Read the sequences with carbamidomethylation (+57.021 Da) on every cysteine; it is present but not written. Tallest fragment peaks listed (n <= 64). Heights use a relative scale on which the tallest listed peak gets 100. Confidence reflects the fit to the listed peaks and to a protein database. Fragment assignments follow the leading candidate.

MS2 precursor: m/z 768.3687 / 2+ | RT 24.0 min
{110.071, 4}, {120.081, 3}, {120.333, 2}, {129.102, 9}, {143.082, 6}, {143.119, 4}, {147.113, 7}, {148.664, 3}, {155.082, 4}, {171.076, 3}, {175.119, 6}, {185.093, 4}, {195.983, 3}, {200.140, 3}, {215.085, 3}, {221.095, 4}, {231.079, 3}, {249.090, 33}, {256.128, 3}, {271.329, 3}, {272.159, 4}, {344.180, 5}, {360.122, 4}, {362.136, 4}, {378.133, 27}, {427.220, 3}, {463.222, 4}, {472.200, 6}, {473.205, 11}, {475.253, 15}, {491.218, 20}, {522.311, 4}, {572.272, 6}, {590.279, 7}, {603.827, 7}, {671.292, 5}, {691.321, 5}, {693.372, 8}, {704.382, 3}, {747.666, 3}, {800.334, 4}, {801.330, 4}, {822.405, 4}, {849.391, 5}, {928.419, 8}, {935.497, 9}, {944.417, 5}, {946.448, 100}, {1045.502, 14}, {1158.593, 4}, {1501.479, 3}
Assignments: 147.113 is y1 | 475.253 is y5 | 691.321 is y7 | 849.391 is y9 | 1045.502 is y11 | 1158.593 is y12 | 249.090 is b2 | 378.133 is b3 | 491.218 is b4 | 590.279 is b5 | 946.448 is b9 | 129.102 is y1-H2O | 928.419 is y10-H2O | 185.093 is b2-CH4SO | 231.079 is b2-H2O | 360.122 is b3-H2O | 427.220 is b4-CH4SO | 473.205 is b4-H2O | 572.272 is b5-H2O | 221.095 is a2 | 463.222 is a4 | 143.082 is internal AA | 155.082 is internal PG | 256.128 is internal PGT | 344.180 is internal TEL | 472.200 is internal PGTTD
Proposed sequence: M(ox)TELVPGTTDGAAEK [0.99]
Modified residues: oxidation on M1 | Monoisotopic mass: 1534.7185 Da | Precursor mass error: +2.8 ppm | Matched intensity: 75% | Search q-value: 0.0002 | Protein: Superoxide reductase (ANACAC_00994, B0MBH3) | Location: 30-44 | Protein's organism: Anaerostipes caccae | Measured neutral mass: 1534.723 Da

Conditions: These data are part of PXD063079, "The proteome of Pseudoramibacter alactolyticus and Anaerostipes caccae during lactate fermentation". Species in the dataset: Anaerostipes caccae and Pseudoramibacter alactolyticus. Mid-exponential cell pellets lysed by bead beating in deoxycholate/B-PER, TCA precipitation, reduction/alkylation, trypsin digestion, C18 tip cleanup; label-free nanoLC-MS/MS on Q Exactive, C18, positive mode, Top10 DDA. Sample conditions: material: cells; time: mid-exponential phase. Digestion: trypsin. Instrument: Q Exactive (fragmentation by HCD).